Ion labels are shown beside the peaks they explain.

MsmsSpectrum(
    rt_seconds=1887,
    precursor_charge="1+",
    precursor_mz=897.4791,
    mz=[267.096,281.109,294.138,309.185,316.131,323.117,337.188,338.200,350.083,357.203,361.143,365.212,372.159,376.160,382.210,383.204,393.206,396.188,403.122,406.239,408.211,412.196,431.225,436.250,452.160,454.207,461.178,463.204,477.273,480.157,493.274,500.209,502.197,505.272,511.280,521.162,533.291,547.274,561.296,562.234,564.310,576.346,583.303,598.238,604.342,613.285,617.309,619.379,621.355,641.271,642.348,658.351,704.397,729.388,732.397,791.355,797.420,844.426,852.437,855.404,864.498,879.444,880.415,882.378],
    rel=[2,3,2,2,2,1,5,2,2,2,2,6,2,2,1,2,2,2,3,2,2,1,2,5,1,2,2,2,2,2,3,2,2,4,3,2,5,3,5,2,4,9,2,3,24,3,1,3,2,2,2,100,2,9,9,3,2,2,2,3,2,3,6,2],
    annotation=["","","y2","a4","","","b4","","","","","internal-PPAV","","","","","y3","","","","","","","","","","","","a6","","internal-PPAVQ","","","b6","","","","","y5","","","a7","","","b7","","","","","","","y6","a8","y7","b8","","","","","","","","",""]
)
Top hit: APAPPAVQF
Match probability: 95%
Not ruled out: none found
Mass error: -4.2 ppm; Cleavages seen: 6 of 8; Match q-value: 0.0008; Protein match: Protein capicua homolog (CIC, Q96RK0); Position in protein: 1681-1689; Species: Homo sapiens; Observed mass: 896.472 Da

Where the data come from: The sample was sourced from Homo sapiens. The sample: material: pleural effusion cells; clinical group: epithelioid malignant pleural mesothelioma; extract: HLA class I peptides (W6/32 immunoprecipitation). Digestion protocol: none (no protease). Instrument used: Bruker Daltonics timsTOF series.